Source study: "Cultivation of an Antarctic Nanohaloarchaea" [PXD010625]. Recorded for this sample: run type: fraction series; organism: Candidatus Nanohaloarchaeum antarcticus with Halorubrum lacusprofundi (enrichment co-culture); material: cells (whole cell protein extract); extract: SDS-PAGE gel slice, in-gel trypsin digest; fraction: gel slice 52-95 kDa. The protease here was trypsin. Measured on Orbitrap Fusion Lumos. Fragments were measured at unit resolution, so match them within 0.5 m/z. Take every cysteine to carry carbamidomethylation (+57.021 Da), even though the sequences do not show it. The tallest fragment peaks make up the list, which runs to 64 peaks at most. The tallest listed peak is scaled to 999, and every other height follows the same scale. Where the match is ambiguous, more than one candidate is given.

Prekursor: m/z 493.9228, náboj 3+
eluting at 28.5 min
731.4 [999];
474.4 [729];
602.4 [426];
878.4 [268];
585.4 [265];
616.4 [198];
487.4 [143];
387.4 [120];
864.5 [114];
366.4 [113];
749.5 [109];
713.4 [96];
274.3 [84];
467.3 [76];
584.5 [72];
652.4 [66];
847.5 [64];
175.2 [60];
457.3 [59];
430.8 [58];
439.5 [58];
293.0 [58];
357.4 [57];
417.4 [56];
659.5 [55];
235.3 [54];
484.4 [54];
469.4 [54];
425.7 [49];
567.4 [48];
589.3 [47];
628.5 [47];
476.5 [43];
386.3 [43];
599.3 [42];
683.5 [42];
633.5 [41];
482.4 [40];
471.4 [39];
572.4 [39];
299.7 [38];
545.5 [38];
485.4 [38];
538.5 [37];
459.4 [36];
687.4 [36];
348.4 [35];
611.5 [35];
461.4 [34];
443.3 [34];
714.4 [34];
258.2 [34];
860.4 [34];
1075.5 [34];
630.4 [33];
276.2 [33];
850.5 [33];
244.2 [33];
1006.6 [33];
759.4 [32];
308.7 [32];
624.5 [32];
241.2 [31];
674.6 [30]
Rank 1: TRQTEDFQSLVR
Estimated confidence: confident
Formula: C62H102N20O22
Calculated mass: 1478.7478 Da
Explained intensity: 70%
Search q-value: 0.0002
Assignments: 731.4 b6, 474.4 y4, 602.4 y5, 878.4 b7, 585.4 y5-NH3, 616.4 b5, 487.4 b4, 387.4 y3, 864.5 y7, 366.4 b6 2+ or y6-H2O 2+, 749.5 y6, 713.4 b6-H2O, 274.3 y2, 584.5 y5-H2O, 175.2 y1, 457.3 y4-NH3, 469.4 b4-H2O, 386.3 b3, 714.4 b6-H2O M+1, 258.2 b2, 860.4 b7-H2O, 1075.5 b9-H2O, 1006.6 b8, 241.2 b2-NH3